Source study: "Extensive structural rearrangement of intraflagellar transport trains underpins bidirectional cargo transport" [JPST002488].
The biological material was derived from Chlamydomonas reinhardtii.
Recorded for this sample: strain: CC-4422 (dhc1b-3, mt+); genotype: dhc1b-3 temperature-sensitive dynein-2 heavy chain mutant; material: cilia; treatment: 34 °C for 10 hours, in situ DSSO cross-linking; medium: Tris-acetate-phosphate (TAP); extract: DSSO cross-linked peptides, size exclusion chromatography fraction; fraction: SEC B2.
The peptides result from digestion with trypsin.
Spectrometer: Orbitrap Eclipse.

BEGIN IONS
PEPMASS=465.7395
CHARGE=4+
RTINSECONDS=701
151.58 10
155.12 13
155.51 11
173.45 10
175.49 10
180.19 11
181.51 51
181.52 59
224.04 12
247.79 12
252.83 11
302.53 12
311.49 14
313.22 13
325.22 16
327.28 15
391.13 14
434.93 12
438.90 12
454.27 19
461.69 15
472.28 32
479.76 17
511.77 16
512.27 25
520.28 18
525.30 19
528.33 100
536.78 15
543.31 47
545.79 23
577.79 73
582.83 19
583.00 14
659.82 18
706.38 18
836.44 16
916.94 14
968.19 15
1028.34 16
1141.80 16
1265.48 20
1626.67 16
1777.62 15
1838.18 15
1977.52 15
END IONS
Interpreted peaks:
mz,ion
528.33,y4
520.28,y8++
577.79,y9++ +D
472.28,b4
543.31,b5 +A
706.38,b6 +Y
511.77,y8-NH3++
545.79,y9-CH4SO++
454.27,b4-H2O
525.30,b5-H2O
391.13,internal-DQM(+15.99)
Proposed sequence: KLETAYDQM(+15.99)VHPQKR
ID confidence: 0.90
Precursor mass error: -3.8 ppm; Matched intensity: 39%; Bond coverage: 5 of 14; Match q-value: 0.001; Order not fixed by the main ion series: K1-T4, Q8-H11, P12-R15